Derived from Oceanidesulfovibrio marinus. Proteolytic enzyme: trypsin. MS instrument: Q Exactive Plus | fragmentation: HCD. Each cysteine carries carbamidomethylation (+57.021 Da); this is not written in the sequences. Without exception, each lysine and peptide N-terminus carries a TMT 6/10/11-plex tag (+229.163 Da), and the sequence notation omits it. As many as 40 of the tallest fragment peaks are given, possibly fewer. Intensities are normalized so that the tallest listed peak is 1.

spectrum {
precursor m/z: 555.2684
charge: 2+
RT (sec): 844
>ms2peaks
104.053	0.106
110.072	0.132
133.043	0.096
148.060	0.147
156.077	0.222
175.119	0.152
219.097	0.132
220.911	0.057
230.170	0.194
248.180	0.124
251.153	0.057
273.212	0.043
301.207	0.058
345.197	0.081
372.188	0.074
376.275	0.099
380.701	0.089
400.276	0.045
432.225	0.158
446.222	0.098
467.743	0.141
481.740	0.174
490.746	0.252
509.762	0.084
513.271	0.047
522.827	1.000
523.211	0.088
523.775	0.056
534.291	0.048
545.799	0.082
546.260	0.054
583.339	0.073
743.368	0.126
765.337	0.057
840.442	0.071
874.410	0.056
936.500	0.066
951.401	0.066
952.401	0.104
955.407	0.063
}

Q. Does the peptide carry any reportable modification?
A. Nope.

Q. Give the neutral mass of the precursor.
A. Result 1108.522 Da; calc: (m/z − 1.00728) × 2.

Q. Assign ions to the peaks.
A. {"y1 +E": 148.060, "y2 +A": 219.097, "y6": 765.337, "b1 +D": 345.197, "b4^2+ +RVC": 380.701, "b5^2+ +M": 446.222, "b6^2+ +A": 481.740, "b3-NH3": 583.339, "b4-NH3": 743.368, "b4-NH3^2+": 372.188, "b5-NH3": 874.410, "p-H2O^2+": 546.260, "immonium M": 104.053, "immonium C(cam)": 133.043, "whole tag": 230.170}

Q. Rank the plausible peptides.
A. DRVCMAE
How sure: 0.98

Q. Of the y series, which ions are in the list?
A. y1, y2 and y6.